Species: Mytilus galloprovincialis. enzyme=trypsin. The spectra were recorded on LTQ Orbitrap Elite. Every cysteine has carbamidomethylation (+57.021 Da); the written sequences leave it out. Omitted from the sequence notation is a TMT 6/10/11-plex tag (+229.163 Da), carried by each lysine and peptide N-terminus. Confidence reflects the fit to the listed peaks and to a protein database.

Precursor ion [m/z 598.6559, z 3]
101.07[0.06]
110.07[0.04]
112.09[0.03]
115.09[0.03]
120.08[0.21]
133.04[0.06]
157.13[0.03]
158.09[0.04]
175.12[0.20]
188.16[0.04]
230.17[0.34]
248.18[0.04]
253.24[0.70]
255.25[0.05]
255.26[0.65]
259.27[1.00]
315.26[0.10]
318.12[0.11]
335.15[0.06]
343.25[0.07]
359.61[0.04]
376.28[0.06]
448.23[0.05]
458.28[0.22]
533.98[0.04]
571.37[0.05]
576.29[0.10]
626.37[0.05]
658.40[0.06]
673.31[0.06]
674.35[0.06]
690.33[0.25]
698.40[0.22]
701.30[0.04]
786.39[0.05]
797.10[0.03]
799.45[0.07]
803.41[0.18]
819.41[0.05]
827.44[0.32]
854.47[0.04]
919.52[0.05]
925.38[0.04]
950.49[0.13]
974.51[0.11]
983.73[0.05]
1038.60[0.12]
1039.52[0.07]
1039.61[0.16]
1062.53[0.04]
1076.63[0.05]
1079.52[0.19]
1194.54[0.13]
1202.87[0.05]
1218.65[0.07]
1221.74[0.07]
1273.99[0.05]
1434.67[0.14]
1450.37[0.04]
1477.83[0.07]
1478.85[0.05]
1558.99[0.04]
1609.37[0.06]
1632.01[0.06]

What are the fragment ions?
230.17 is cleaved tag | 827.44 is b5-NH3 | 690.33 is y5 | 698.40 is b4-NH3 | 120.08 is imm(F) | 175.12 is y1 | 1079.52 is y8 | 803.41 is y6 | 1434.67 is y11-NH3 | 1194.54 is y9 | 950.49 is y7 | 974.51 is b6-NH3 | 318.12 is y2-NH3 | 576.29 is y4 | 315.26 is a1 | 343.25 is b1 | 1218.65 is b8 | 101.07 is imm(Q) | 133.04 is imm(C(cam)) | 673.31 is y5-NH3 | 335.15 is y2 | 448.23 is y3 | 786.39 is y6-NH3 | 158.09 is y1-NH3 | 112.09 is imm(R-NH3)

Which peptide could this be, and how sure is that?
ITRDEFLNQLCR
Confidence: firm, 99%

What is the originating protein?
Sulfhydryl light chain (MGAL_10B003648, A0A8B6FBT9), residues 60 to 71.

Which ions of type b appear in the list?
b1 and b8.

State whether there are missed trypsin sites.
Total missed: 1 (after R3).